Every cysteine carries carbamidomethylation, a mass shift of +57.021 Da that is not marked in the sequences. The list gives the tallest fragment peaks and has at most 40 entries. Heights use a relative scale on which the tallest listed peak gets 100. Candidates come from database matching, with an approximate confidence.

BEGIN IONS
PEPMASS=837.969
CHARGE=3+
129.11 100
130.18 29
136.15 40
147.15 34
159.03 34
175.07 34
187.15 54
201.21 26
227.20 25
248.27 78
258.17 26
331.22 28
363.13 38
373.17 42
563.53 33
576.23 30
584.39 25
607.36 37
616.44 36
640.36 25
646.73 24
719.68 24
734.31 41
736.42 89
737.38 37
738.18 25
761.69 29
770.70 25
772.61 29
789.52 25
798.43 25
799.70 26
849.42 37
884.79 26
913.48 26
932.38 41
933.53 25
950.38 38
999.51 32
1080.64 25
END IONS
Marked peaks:
147.15 → y1 +K
248.27 → y2 +T
363.13 → y3 +D
607.36 → y5 +DE
736.42 → y6 +E
849.42 → y7 +I
950.38 → y8 +T
770.70 → y19+++
616.44 → b6
999.51 → b9 +S[Phospho]SE
129.11 → y1-H2O
175.07 → a2
331.22 → a4
737.38 → y6 13C
Peptide call: SDGVKES[Phospho]SES[Phospho]T[Phospho]NTTIEDEDTK
Assignment confidence: 15%
Runners-up: SDGVKESS[Phospho]ES[Phospho]T[Phospho]NTTIEDEDTK, 10%; S[Phospho]DGVKESSES[Phospho]T[Phospho]NTTIEDEDTK, 10%; S[Phospho]DGVKES[Phospho]SES[Phospho]TNTTIEDEDTK, 5%
Too few site-determining ions to place the modification firmly.
Neutral mass: 2510.885 Da

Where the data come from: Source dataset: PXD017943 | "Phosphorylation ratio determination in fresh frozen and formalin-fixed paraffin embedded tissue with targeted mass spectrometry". The sample originates from Homo sapiens. The sample: material: fresh frozen brain tissue; clinical group: normal brain. Spectra were acquired on Orbitrap Fusion Lumos. MS2 resolution: low (0.5 m/z tolerance).